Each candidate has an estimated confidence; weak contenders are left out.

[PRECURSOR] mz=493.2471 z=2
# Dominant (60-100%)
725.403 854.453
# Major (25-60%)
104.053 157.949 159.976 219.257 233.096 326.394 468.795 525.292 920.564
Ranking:
1) MESLNVHR (0.90)
Mods: none; Formula: C40H68N14O13S; Share of listed intensity explained: 58%; Cleavages seen: 3 of 7; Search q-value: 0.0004; Source protein: Phosphoenolpyruvate carboxykinase (CPZ25_016515, A0A4V1GMD0); Residues: 1-8; Species: Eubacterium maltosivorans; Observed mass: 984.480 Da
Fragment assignments: {"Imm-M": 104.053, "a2+": 233.096, "y4+": 525.292, "y6+": 725.403, "y7+": 854.453}

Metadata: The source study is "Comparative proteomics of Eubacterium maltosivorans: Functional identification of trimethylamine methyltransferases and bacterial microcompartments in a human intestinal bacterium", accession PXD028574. The material is from Eubacterium maltosivorans. Proteins were proteolysed with trypsin. MS instrument: Orbitrap Exploris 480 | fragmentation: HCD.